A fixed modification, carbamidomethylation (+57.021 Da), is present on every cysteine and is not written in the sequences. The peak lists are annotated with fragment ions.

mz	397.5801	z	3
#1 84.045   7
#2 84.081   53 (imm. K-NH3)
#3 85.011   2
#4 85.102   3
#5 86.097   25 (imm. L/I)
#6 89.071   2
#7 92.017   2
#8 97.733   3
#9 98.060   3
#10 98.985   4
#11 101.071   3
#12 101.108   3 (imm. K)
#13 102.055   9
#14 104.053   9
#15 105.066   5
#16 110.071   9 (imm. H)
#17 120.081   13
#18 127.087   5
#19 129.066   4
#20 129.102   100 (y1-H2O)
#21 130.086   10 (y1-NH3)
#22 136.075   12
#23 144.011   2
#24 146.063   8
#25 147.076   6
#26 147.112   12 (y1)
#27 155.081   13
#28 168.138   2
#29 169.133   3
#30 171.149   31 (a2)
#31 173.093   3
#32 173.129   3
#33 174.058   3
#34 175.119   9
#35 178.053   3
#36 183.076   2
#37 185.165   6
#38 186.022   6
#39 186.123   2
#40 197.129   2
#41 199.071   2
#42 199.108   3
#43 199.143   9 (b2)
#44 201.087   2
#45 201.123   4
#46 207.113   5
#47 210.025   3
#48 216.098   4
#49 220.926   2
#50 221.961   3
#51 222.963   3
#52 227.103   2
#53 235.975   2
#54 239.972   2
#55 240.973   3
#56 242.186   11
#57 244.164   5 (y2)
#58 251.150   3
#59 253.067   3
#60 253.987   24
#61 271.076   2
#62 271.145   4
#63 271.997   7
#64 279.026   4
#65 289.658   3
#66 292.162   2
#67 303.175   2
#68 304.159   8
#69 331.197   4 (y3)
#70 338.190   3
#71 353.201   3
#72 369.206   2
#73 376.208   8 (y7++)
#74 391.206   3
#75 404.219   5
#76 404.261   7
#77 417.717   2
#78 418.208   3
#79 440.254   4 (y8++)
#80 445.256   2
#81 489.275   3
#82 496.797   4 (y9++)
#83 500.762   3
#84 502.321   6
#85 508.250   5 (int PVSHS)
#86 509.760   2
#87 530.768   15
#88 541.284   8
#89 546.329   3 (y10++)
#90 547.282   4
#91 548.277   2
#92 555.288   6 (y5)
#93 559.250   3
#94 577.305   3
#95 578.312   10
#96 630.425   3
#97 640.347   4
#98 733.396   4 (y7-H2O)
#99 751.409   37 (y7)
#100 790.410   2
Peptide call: VVLKPVSHSPK, probability 99%
Mods: none
Explained intensity: 47%
Bonds covered: 8 of 10
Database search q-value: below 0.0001
Observed mass: 1189.718 Da

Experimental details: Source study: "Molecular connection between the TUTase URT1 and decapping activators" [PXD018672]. Source species: Arabidopsis thaliana. Proteolytic enzyme: trypsin.